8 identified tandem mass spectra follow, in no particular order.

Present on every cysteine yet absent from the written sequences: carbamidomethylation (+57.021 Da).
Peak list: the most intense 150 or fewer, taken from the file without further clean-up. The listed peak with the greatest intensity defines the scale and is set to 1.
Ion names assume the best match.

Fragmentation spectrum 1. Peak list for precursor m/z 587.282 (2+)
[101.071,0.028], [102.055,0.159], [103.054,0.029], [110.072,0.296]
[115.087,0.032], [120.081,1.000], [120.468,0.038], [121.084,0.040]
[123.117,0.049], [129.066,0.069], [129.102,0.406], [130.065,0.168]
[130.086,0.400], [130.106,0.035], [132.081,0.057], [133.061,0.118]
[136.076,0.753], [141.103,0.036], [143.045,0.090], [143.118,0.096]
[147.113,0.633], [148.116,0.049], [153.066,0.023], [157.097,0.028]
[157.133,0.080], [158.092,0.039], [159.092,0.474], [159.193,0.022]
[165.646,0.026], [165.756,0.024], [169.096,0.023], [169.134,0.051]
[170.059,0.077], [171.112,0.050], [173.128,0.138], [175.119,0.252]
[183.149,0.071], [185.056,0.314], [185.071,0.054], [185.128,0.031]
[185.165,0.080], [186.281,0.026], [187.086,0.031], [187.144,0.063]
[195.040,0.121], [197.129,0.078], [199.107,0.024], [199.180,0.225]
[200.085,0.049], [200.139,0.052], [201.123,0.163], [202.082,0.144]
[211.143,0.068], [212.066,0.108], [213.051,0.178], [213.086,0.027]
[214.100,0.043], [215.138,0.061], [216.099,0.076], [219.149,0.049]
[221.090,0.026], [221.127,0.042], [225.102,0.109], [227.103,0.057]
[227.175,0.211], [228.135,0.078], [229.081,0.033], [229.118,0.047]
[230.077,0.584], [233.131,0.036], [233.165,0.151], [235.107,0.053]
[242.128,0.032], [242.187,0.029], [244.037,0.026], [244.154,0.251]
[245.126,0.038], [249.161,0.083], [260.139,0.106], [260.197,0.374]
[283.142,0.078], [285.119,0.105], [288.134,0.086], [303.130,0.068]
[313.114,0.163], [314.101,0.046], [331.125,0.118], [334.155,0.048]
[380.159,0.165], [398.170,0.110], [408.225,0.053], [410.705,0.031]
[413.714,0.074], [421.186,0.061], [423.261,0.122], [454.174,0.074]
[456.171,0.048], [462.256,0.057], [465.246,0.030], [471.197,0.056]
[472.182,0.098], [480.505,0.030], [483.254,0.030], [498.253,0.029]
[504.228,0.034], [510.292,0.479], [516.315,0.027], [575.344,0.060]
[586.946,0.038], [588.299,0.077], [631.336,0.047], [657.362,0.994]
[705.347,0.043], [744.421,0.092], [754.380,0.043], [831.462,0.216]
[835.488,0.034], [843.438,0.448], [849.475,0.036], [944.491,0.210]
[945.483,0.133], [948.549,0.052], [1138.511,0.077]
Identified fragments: y1 +K 147.113, y2 +L 260.197, y3 +Y 423.261, y4 +S 510.292, y5 +F 657.362, y6 +W 843.438, y7 +T 944.491, b2 +DN 230.077, b3 +T 331.125, y1-H2O 129.102, y1-NH3 130.086, y2-H2O 242.187, y6-NH3²⁺ 413.714, b2-H2O 212.066, b2-NH3 213.051, b3-H2O 313.114, b3-NH3 314.101, a2 202.082, a3 303.130, NT internal 216.099, FS internal 235.107, TW-CO internal 260.139, TW internal 288.134, WF internal 334.155, FSY-H2O internal 380.159, FSY internal 398.170, WFS internal 421.186, immonium F 120.081, immonium Y 136.076, immonium W 159.092, immonium F M+1 121.084, y1-H2O M+1 130.106, y1 M+1 148.116
Hits:
#1 DNTWFSYLK, 99%
Modifications: none | Formula: C56H76N12O16 | Share of listed intensity explained: 56% | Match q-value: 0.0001 | Protein's organism: Danio rerio | Residues whose order the peaks leave open: D1-N2

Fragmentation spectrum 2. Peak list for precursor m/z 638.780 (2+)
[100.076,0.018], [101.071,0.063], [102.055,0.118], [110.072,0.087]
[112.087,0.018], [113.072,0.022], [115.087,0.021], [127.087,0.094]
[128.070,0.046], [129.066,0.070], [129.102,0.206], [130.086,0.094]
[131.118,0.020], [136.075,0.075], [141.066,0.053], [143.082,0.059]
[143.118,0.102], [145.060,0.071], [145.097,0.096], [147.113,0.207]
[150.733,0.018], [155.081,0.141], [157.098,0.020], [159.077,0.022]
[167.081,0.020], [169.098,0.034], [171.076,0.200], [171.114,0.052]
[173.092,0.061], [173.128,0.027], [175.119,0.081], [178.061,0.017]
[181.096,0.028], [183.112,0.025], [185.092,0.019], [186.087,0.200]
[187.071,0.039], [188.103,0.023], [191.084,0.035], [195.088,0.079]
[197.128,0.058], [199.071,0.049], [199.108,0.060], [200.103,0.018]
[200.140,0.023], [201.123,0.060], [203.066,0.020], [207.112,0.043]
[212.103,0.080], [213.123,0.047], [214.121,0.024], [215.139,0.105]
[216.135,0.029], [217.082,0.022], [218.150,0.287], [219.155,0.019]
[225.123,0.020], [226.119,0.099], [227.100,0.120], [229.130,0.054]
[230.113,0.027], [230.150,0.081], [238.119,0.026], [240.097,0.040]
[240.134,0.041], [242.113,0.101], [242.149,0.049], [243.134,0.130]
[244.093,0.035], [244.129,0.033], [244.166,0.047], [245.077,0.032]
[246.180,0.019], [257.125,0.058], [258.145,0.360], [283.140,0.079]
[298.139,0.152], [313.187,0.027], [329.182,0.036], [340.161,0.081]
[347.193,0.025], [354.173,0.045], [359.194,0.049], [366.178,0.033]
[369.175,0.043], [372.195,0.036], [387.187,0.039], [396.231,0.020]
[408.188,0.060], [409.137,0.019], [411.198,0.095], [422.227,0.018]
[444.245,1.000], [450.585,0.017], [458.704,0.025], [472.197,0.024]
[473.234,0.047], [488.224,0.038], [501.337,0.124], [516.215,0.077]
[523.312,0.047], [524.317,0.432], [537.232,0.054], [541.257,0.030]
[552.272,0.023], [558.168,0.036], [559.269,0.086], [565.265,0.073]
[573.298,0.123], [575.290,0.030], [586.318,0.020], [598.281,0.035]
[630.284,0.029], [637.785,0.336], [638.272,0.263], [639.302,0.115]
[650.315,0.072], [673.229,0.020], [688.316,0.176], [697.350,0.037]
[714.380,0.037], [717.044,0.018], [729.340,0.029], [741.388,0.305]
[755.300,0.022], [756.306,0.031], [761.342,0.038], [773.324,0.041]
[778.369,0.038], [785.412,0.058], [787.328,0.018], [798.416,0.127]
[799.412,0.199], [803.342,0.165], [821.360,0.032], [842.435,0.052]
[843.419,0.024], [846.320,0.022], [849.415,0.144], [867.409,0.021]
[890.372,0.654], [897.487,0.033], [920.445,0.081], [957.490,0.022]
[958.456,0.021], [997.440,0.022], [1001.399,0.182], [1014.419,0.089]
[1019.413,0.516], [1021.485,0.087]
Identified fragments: y1 +K 147.113, y2 +A 218.150, y3 +E 347.193, y4 +P 444.245, y5 +D 559.269, y6 +E 688.316, y7 +D 803.342, y8 +S 890.372, y9 +E 1019.413, b2 +SG 145.060, b3 +I 258.145, b4 +E 387.187, y1-H2O 129.102, y1-NH3 130.086, y2-H2O 200.140, y2-NH3 201.123, y3-H2O 329.182, y5-H2O 541.257, y9-H2O 1001.399, b3-H2O 240.134, b4-H2O 369.175, a3 230.150, a4 359.194, PEA internal 298.139, immonium E 102.055, y2 M+1 219.155
Hits:
#1 SGIESDEDPEAK, 99%
Modifications: none | Formula: C51H81N13O25 | Share of listed intensity explained: 38% | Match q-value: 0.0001 | Protein's organism: Danio rerio | Residues whose order the peaks leave open: S1-G2

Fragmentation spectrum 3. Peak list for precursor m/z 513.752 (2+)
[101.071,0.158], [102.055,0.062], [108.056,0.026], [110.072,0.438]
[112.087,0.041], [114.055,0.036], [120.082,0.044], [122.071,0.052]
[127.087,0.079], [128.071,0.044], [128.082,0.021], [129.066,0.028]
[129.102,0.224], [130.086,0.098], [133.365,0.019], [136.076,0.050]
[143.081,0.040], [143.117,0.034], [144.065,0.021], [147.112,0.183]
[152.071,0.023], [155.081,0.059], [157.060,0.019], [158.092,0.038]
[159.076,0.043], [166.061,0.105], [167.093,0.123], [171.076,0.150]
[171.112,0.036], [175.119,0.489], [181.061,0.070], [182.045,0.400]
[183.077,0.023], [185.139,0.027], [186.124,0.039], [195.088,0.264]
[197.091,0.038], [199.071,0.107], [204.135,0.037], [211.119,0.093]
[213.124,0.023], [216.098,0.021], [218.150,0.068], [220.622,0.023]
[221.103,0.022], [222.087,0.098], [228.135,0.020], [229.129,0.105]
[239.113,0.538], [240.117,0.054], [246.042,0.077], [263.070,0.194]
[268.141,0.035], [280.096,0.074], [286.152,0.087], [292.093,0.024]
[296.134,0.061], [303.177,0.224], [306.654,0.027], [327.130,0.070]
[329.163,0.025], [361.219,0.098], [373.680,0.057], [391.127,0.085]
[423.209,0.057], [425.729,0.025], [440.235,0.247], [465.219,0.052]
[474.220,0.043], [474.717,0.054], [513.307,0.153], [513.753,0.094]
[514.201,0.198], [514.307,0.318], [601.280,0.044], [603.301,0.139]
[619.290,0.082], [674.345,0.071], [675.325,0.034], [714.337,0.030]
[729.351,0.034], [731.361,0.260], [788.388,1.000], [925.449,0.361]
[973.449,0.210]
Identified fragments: y1 +R 175.119, y3 +SV 361.219, y6 +PTD 674.345, y7 +G 731.361, y8 +G 788.388, y9 +H 925.449, b2 +TH 239.113, b3 +G 296.134, y1-NH3 158.092, y6-NH3²⁺ 329.163, y7-NH3 714.337, b2-H2O 221.103, a2 211.119, a3 268.141, p²⁺ 513.753, GP-CO internal 127.087, GP internal 155.081, HG-CO internal 167.093, HG internal 195.088, immonium H 110.072, immonium R-NH3 112.087, b2 M+1 240.117
Hits:
#1 THGGPTDSVR, 99%
Modifications: none | Formula: C41H67N15O16 | Share of listed intensity explained: 45% | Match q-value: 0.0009 | Protein's organism: Danio rerio | Residues whose order the peaks leave open: P5-D7, S8-V9

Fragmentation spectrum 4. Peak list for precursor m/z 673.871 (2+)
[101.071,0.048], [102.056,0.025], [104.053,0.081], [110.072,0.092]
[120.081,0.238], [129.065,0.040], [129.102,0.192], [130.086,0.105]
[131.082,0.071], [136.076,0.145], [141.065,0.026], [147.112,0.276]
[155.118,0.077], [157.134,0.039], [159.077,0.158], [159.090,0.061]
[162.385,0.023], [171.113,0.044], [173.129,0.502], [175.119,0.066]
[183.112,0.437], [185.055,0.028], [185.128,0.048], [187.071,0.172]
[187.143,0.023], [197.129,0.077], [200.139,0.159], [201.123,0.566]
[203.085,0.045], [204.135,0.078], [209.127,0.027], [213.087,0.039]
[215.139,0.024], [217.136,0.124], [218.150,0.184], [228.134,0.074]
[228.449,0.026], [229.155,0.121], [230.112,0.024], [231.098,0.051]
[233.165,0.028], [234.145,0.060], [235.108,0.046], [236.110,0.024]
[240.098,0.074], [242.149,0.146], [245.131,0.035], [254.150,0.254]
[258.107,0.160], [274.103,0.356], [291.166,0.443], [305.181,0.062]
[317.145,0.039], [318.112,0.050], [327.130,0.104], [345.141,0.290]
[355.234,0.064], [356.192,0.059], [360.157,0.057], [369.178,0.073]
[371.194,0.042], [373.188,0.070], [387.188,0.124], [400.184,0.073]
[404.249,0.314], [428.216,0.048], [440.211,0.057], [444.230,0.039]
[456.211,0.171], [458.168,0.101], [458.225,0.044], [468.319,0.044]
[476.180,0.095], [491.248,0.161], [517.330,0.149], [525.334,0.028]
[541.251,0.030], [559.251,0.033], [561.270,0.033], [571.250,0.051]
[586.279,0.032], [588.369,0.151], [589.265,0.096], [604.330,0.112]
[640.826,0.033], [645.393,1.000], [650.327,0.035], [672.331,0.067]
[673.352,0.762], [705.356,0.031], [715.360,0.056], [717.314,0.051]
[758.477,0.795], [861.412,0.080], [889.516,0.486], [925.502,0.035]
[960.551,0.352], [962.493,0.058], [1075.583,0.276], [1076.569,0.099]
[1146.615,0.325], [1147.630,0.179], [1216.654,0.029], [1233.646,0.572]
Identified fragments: y1 +K 147.112, y2 +S 234.145, y3 +G 291.166, y4 +L 404.249, y5 +L 517.330, y6 +A 588.369, y7 +G 645.393, y8 +L 758.477, y9 +M 889.516, y10 +A 960.551, y11 +D 1075.583, y12 +A 1146.615, y13 +S 1233.646, b2 +IS 201.123, b4 +AD 387.188, b5 +A 458.225, b6 +M 589.265, y1-H2O 129.102, y1-NH3 130.086, b2-H2O 183.112, b3-H2O 254.150, b4-H2O 369.178, b5-H2O 440.211, b6-H2O 571.250, a2 173.129, a6 561.270, GA-CO internal 101.071, GA internal 129.065, SA-CO internal 131.082, SA-H2O internal 141.065, AL-CO internal 157.134, SA internal 159.077, LG internal 171.113, AL internal 185.128, AD internal 187.071, AM internal 203.085, ML-CO internal 217.136, LGA internal 242.149, ML internal 245.131, ADA internal 258.107, SAD internal 274.103, DAM internal 318.112, SADA internal 345.141, LGAL internal 355.234, AMLG internal 373.188, immonium M 104.053
Hits:
#1 ISADAMLGALLGSK, 99%
Modifications: none | Formula: C58H103N15O19S | Share of listed intensity explained: 68% | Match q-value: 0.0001 | Protein's organism: Danio rerio | Residues whose order the peaks leave open: none

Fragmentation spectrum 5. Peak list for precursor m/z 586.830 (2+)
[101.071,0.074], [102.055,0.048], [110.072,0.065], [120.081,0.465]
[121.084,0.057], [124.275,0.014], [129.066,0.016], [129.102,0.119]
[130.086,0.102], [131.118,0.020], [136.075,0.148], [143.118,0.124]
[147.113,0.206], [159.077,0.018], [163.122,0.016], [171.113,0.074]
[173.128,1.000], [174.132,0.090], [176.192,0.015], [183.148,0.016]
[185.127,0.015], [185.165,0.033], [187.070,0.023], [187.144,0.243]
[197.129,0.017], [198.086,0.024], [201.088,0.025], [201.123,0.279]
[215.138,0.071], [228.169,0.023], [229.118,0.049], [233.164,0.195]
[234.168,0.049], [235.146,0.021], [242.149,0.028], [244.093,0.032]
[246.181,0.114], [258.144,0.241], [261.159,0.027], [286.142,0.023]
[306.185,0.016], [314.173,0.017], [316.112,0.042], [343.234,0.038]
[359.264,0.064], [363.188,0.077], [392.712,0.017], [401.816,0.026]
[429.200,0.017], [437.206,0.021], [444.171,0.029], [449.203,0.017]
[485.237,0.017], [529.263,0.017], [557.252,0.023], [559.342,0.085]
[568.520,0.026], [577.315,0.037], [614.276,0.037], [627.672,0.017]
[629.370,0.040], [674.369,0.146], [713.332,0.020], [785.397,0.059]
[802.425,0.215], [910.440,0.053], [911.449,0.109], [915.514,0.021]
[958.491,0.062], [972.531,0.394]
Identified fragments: y1 +K 147.113, y2 +V 246.181, y3 +I 359.264, y5 +AE 559.342, y6 +D 674.369, y7 +Q 802.425, y8 +L 915.514, y9 +G 972.531, b2 +SL 201.123, b3 +G 258.144, y1-H2O 129.102, y1-NH3 130.086, y2-H2O 228.169, y7-NH3 785.397, y7-H2O²⁺ 392.712, b9-NH3 910.440, a2 173.128, LG-CO internal 143.118, DA-CO internal 159.077, LG internal 171.113, DA internal 187.070, AE internal 201.088, LQ internal 242.149, QD internal 244.093, AEI internal 314.173, DAE internal 316.112, DAEI internal 429.200, QDAE internal 444.171, immonium Q 101.071, immonium E 102.055, a2 M+1 174.132
Hits:
#1 SLGLQDAEIVK, 99%
Modifications: none | Formula: C51H89N13O18 | Share of listed intensity explained: 63% | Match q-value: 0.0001 | Protein's organism: Danio rerio | Residues whose order the peaks leave open: S1-L2, A7-E8

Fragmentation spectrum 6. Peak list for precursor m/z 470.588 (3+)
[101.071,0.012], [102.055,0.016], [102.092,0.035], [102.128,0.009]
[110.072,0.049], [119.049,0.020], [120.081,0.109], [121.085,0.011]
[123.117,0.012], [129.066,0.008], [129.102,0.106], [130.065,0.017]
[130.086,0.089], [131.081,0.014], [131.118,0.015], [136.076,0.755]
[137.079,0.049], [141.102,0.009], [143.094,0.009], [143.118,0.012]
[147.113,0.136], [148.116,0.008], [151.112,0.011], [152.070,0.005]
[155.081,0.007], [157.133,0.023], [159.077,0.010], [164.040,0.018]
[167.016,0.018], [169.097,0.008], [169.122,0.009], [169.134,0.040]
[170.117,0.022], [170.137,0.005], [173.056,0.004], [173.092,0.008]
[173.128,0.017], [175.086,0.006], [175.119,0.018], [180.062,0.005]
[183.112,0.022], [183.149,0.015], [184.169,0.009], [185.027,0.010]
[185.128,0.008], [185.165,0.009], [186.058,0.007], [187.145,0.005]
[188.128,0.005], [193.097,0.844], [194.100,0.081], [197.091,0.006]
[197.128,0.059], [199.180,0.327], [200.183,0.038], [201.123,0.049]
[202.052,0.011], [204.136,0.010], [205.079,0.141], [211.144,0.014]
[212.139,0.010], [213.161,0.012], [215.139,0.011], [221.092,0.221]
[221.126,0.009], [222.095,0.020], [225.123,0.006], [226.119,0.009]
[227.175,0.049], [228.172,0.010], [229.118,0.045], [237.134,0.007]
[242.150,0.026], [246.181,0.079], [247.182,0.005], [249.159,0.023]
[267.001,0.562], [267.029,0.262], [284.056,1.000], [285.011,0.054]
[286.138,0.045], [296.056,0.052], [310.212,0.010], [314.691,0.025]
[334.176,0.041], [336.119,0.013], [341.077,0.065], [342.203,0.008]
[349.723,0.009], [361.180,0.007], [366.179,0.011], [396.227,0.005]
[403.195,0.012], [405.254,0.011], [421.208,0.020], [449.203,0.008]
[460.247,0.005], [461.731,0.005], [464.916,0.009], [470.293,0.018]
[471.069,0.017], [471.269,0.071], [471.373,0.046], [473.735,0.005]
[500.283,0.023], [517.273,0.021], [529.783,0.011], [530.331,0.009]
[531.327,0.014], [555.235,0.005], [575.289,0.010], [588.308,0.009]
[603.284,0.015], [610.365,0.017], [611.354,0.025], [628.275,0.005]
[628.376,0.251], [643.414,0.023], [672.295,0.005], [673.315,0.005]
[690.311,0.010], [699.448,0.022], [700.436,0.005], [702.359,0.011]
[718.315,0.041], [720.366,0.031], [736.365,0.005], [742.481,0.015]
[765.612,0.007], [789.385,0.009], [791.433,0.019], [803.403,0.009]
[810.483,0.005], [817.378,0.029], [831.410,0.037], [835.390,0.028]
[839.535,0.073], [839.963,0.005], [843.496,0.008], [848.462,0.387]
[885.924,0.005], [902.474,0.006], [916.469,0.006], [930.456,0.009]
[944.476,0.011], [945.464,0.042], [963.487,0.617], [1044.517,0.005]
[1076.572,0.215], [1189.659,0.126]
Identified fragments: y1 +K 147.113, y2 +V 246.181, y4 +RE 531.327, y5 +P 628.376, y5²⁺ 314.691, y6 +Y 791.433, y6²⁺ 396.227, y7 +G 848.462, y8 +D 963.487, y9 +I 1076.572, y10 +L 1189.659, b2 +GY 221.092, b3 +L 334.176, y1-H2O 129.102, y1-NH3 130.086, y2-H2O 228.172, y5-H2O 610.365, y5-NH3 611.354, y8-NH3²⁺ 473.735, y9-H2O²⁺ 529.783, a2 193.097, DG internal 173.056, LI-CO internal 199.180, ID-CO internal 201.123, LI internal 227.175, ID internal 229.118, IDG internal 286.138, DGY internal 336.119, LID internal 342.203, IDGY internal 449.203, immonium E 102.055, immonium Y 136.076, immonium Y M+1 137.079, y1 M+1 148.116, a2 M+1 194.100, LI-CO internal M+1 200.183, b2 M+1 222.095, y2 M+1 247.182
Hits:
#1 GYLIDGYPREVK, 90%
Modifications: none | Formula: C65H100N16O19 | Share of listed intensity explained: 55% | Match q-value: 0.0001 | Protein's organism: Danio rerio | Residues whose order the peaks leave open: G1-Y2, R9-E10

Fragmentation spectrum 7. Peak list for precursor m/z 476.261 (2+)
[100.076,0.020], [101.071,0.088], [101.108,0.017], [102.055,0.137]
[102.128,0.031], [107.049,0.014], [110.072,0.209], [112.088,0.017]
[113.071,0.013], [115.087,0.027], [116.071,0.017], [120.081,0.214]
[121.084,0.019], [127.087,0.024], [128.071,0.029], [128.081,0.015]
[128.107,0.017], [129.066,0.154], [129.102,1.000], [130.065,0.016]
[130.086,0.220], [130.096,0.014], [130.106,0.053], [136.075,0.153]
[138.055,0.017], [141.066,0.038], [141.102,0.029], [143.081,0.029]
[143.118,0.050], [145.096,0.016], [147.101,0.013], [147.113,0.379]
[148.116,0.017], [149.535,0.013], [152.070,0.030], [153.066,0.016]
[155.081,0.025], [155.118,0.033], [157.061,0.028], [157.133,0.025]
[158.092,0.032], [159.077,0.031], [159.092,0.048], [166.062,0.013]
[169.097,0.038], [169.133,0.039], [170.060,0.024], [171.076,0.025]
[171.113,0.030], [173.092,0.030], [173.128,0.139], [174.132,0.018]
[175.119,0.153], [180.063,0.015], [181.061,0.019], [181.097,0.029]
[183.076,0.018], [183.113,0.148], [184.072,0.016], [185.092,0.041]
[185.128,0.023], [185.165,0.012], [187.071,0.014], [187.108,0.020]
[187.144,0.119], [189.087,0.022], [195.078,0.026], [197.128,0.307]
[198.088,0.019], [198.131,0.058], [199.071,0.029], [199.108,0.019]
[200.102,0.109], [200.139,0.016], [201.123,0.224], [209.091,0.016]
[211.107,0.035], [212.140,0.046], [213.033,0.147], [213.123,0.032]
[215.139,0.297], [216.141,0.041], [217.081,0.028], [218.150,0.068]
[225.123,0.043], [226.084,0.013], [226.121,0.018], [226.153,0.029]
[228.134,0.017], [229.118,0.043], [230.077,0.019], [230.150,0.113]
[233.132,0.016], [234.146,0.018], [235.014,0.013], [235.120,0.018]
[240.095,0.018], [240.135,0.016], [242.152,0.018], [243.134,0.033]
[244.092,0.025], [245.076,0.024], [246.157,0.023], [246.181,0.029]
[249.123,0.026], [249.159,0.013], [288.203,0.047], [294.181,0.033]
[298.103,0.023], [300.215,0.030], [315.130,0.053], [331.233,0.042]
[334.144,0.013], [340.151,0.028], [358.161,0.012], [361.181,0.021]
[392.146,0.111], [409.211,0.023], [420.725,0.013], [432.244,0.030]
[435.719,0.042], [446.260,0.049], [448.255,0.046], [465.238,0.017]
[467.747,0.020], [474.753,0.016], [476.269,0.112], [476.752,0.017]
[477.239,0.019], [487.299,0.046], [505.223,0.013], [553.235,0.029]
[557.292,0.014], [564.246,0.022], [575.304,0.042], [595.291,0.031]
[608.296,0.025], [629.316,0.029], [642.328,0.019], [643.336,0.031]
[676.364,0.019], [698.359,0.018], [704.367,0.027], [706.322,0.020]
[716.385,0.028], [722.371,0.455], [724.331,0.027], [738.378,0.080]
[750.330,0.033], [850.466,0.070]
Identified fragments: y1 +K 147.113, y2 +A 218.150, y3 +L 331.233, y4 +D 446.260, y5 +E 575.304, y6 +F 722.371, y7 +K 850.466, b2 +TK 230.150, y1-H2O 129.102, y1-NH3 130.086, y2-H2O 200.139, y2-NH3 201.123, y5-H2O 557.292, y6-H2O 704.367, b2-H2O 212.140, b2-NH3 213.123, p-NH3²⁺ 467.747, EDL-H2O internal 340.151, EDL internal 358.161, FED internal 392.146, immonium K 101.108, immonium E 102.055, immonium F 120.081, immonium F M+1 121.084, y1 M+1 148.116
Hits:
#1 TKFEDLAK, 99%
Modifications: none | Formula: C43H70N10O14 | Share of listed intensity explained: 40% | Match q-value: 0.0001 | Protein's organism: Danio rerio | Residues whose order the peaks leave open: none

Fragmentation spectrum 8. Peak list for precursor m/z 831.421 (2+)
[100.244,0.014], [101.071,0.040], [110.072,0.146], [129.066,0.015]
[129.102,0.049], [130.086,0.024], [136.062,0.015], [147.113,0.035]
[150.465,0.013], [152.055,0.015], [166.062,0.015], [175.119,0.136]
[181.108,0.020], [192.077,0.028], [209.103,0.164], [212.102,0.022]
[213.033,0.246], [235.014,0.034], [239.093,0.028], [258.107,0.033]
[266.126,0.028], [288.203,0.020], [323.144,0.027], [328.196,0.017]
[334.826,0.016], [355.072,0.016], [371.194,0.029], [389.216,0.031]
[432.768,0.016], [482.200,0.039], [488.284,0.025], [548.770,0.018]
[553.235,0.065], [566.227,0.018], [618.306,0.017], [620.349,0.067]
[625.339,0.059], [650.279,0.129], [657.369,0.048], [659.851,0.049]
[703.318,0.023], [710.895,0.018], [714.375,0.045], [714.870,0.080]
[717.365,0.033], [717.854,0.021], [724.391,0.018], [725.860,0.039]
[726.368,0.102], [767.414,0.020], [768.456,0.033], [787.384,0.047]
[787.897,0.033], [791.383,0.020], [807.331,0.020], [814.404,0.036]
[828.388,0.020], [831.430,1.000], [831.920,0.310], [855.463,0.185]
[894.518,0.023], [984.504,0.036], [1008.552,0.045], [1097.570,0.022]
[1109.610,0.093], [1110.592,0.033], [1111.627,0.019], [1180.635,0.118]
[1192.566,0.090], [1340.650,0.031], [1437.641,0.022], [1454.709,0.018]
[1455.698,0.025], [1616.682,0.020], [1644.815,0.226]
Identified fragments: y1 +R 175.119, y3 +VD 389.216, y4 +V 488.284, y5 +H 625.339, y8 +GIV 894.518, y9 +N 1008.552, y10 +T 1109.610, y11 +A 1180.635, b4 482.200, b5 +A 553.235, y13-H2O²⁺ 714.375, y13-NH3²⁺ 714.870, b8-H2O 807.331, immonium Q 101.071, immonium H 110.072
Hits:
#1 TDQHATNGIVHVVDR, 99%
Modifications: none | Formula: C69H112N24O24 | Share of listed intensity explained: 20% | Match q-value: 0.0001 | Protein's organism: Danio rerio | Residues whose order the peaks leave open: T1-H4, G8-V10, V13-D14

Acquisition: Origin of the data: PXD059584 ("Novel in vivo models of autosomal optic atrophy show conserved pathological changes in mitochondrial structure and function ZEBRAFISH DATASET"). Sample species: Danio rerio. Protease used: trypsin. Acquisition was done on Q Exactive. Fragment peaks have been charge-reduced to 1+ wherever their charge could be determined.